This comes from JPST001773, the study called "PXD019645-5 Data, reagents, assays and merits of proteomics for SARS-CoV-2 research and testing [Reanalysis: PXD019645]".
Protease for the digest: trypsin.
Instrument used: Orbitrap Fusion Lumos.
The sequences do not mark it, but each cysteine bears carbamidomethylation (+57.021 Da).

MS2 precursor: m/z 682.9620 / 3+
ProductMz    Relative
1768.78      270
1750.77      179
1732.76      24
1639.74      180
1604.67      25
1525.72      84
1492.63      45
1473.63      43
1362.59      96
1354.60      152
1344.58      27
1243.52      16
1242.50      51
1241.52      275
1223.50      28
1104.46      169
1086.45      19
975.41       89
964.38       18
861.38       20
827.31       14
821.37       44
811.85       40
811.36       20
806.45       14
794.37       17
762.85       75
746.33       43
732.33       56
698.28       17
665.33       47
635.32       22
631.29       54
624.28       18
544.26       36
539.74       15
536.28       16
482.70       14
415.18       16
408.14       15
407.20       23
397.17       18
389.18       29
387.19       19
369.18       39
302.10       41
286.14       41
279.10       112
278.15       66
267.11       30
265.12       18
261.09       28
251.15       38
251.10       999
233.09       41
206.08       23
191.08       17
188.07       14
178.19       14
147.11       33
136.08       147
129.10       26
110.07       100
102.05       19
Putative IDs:
  DYEDGILHENETSHEMK: very high
Mods: none; Molecular formula: C85H127N23O34S; Calculated monoisotopic mass: 2045.8636 Da; Explained intensity: 78%; Cleavages seen: 14 of 16; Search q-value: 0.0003
Fragment annotation: y1 (147.11), y2 (278.15), y3 (407.20), y4 (544.26), y5 (631.29), y6 (732.33), y7 (861.38), y8 (975.41), y9 (1104.46), y10 (1241.52), y11 (1354.60), y13 2+ (762.85), y14 (1639.74), y15 (1768.78), b2 (279.10), b3 (408.14), y1-H2O (129.10), y3-H2O (389.18), y9-H2O (1086.45), y10-H2O (1223.50), y14-H2O 2+ (811.36), y15-H2O (1750.77), b2-H2O (261.09), a2 (251.10), int LH (251.15), int HE (267.11), int DGI (286.14), int EDG (302.10), int EDGI (415.18), immonium E (102.05), immonium H (110.07), immonium Y (136.08)